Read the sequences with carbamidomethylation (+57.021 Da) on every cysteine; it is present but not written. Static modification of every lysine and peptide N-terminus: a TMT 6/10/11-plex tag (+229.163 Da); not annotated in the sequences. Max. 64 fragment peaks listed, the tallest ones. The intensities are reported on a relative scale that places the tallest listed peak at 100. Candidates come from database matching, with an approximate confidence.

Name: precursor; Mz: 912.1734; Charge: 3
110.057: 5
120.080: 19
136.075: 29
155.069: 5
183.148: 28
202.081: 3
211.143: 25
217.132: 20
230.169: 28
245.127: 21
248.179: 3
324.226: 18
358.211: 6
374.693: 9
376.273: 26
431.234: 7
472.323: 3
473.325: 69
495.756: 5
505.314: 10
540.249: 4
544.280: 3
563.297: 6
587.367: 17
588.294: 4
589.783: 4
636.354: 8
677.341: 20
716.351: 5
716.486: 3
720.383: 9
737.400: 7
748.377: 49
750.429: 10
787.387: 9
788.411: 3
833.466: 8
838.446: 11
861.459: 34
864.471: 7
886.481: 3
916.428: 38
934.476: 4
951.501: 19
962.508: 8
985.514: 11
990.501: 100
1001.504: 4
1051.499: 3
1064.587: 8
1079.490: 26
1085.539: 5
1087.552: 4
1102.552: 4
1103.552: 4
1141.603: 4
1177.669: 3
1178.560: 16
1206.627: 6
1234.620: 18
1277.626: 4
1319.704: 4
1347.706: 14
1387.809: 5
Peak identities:
990.501  b7+
473.325  y2+
748.377  b5+
861.459  b6+
136.075  imm Y
230.169  tag ion
183.148  internal LP-CO
376.273  y1+
211.143  internal LP
245.127  internal PF
677.341  b4+
217.132  internal PF-CO
120.080  imm F
951.501  y6+
324.226  internal LPI
1234.620  b9+
587.367  y3+
1347.706  b10+
750.429  y4+
720.383  a5+
833.466  a6+
1064.587  y7+
962.508  a7+
864.471  y5+
1206.627  a9+
358.211  internal PFL
563.297  b3+
1387.809  y10+
1087.552  b8+
1319.704  a10+
934.476  y6-NH3+
202.081  internal SN
1177.669  y8+
Best match: EGFNALEPFLPILISNYNPK
How sure: secure, 99%
Formula: C124[13C]8H202N26[15N]2O34; Precursor error: -6.0 ppm; Share of listed intensity explained: 74%; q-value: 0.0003; Neutral mass: 2733.498 Da; Order taken from the database: E1-F3, P11-I12

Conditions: Digest: trypsin. The method of fragmentation was HCD.